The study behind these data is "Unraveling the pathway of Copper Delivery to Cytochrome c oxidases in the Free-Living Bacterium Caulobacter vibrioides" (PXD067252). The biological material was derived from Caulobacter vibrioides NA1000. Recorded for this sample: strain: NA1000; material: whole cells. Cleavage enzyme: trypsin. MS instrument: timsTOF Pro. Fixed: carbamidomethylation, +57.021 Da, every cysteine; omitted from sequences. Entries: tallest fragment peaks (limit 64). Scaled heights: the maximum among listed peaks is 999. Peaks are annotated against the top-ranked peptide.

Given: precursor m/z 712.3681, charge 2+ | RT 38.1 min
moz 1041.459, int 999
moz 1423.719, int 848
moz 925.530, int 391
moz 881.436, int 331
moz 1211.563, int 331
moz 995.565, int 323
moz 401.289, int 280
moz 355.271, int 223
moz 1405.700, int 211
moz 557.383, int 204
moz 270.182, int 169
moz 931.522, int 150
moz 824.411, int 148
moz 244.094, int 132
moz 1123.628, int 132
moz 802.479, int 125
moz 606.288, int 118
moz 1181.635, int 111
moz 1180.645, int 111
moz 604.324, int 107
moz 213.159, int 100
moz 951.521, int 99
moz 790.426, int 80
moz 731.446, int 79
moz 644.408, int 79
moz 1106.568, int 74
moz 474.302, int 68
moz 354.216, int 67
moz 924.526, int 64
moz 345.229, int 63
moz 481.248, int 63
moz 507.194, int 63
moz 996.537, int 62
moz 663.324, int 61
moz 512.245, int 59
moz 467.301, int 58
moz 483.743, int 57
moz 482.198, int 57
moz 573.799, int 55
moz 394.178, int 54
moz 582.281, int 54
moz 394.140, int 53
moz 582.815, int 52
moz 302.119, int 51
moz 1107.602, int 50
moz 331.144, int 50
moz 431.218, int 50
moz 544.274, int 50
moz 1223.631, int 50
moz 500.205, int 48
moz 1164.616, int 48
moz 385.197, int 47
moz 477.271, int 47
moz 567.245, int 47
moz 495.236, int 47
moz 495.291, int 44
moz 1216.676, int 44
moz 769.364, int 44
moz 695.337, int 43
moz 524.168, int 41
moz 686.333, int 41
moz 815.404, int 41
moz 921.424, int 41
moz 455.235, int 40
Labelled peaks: 345.229 [y3 +LGR], 604.324 [y5 +QM], 824.411 [y7 +GY], 881.436 [y8 +G], 1041.459 [y9 +C], 1211.563 [y11 +GI], 606.288 [y11^2+], 213.159 [b2 +VL], 270.182 [b3 +G], 1423.719 [prec], 331.144 [internal GIC]
Candidate: VLGICGGYQMLGR (confidence 50%) / VLGLCGGYQMLGR (confidence 50%)
The sequence fits with Ile and with Leu.
Measured neutral mass: 1422.722 Da